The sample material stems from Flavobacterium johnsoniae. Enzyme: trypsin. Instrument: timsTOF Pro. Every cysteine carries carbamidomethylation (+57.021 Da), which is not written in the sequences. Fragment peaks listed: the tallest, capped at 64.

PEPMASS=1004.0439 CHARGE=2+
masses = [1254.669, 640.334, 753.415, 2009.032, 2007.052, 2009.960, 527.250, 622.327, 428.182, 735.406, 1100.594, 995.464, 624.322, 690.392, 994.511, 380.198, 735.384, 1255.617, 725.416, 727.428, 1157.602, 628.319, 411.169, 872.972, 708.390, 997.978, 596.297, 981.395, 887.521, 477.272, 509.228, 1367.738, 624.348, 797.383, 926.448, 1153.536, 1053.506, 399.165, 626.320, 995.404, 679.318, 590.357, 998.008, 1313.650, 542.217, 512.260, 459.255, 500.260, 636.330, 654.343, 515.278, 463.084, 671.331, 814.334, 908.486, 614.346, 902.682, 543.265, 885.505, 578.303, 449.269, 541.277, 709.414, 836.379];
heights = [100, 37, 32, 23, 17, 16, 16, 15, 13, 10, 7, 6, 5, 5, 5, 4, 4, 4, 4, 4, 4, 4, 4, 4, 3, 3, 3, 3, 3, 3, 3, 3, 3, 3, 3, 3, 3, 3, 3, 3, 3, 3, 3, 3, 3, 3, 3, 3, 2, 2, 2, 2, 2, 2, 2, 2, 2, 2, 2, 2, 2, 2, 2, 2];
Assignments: 885.505 is y8; 1100.594 is y11 +GSA; 1157.602 is y12 +G; 1254.669 is y13 +P; 1367.738 is y14 +L; 428.182 is b3 +TYY; 527.250 is b4 +V; 640.334 is b5 +L; 753.415 is b6 +L; 622.327 is b5-H2O; 735.406 is b6-H2O
Possible peptides: {"TYYVLLPGGSAEPTVAQIK": "90%"}
PTMs: none
Monoisotopic mass: 2006.0724 Da
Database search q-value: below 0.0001
Species: Flavobacterium johnsoniae
Measured neutral mass: 2006.073 Da
Residues whose order the peaks leave open: T1-Y3, G9-A11, E12-K19